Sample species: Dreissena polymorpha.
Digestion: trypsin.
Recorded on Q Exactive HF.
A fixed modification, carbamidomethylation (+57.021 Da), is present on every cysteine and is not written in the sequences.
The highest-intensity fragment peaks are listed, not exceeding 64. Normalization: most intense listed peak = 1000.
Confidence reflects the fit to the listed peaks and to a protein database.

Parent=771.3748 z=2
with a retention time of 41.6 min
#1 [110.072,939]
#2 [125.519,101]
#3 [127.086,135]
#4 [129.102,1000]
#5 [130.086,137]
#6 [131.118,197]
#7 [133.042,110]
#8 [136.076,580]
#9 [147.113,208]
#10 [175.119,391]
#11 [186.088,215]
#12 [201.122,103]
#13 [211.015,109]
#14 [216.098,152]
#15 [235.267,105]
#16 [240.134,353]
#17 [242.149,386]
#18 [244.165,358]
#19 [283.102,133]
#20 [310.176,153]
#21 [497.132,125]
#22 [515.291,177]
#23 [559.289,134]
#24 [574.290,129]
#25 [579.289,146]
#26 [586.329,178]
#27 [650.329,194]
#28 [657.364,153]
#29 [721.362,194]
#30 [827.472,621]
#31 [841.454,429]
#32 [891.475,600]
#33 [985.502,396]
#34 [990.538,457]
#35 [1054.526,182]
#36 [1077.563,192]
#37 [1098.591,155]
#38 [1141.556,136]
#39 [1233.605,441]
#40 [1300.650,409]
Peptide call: ANNTSYGLAAGVM(ox)TR [firm]
Calculated monoisotopic mass: 1540.7304 Da
Mass error: +3.0 ppm
Backbone bonds with an ion: 8 of 14
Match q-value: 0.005
Observed mass: 1540.735 Da
Order taken from the database: A1-N2, N3-T4, G7-L8, G11-T14
Labelled peaks: 136.076 = imm(Y), 175.119 = y1, 186.088 = b2, 242.149 = internal-GLA, 283.102 = b3-17, 515.291 = y5-64, 579.289 = y5, 586.329 = y6-64, 650.329 = y6, 657.364 = y7-64, 721.362 = y7, 827.472 = y9-64, 891.475 = y9, 990.538 = y10-64, 1054.526 = y10, 1077.563 = y11-64, 1141.556 = y11